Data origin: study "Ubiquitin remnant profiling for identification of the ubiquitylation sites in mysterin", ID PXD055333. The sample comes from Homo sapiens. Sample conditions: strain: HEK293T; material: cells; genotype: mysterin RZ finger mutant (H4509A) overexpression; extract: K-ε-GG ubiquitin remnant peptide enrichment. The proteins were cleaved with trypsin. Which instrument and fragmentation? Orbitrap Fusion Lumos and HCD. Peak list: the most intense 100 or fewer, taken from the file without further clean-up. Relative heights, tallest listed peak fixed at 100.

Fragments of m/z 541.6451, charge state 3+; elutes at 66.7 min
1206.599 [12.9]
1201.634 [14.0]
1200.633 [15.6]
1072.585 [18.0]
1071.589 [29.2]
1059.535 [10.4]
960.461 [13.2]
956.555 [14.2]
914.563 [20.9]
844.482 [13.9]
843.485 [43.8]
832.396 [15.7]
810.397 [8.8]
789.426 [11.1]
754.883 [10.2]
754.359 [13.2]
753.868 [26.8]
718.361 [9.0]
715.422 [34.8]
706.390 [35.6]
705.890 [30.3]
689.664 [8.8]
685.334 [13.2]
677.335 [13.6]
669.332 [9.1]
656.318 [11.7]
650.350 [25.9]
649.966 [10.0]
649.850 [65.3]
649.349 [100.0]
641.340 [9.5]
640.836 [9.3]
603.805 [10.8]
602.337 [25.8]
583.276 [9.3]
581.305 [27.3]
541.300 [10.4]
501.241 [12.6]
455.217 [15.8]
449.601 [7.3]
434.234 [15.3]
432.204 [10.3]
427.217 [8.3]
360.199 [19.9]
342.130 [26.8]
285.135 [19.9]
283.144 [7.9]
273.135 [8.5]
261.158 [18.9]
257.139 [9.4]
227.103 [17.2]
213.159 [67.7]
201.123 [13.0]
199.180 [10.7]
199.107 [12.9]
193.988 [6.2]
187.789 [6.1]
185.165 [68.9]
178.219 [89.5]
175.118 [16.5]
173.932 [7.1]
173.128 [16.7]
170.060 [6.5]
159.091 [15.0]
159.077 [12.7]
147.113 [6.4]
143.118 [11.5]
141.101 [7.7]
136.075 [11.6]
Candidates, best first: {"IVLPEDLQLK[+114.0429]NAR": "99%"}
Molecular formula: C71H123N21O22
Calculated mass: 1621.9152 Da
Matched intensity: 53%
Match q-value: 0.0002
From protein: E3 ubiquitin-protein ligase FANCL (FANCL, Q9NW38)
Species: Homo sapiens
Neutral mass: 1621.913 Da
Residues whose order the peaks leave open: I1-V2, N11-A12
Marked peaks: 175.118 [y1] | 185.165 [a2] | 213.159 [b2] | 342.130 [int. PED] | 360.199 [y3] | 455.217 [int. LPED] | 583.276 [int. PEDLQ] | 602.337 [y4] | 640.836 [y10-NH3++] | 641.340 [y10-NH3++ isotope] | 649.349 [y10++] | 649.850 [y10++ isotope] | 650.350 [y10++ 2nd isotope] | 705.890 [y11++] | 706.390 [y11++ isotope] | 715.422 [y5] | 843.485 [y6] | 844.482 [y6 isotope] | 956.555 [y7] | 1071.589 [y8] | 1072.585 [y8 isotope] | 1200.633 [y9] | 1201.634 [y9 isotope]
Probable second peptide in the scan: VTSEELHYFVQNHFTSAR/4 at m/z 542.02, with 201.123 [b2] | 434.234 [y4] | 581.305 [y5] | 718.361 [y6] | 960.461 [y8] | 1059.535 [y9] | 1206.599 [y10]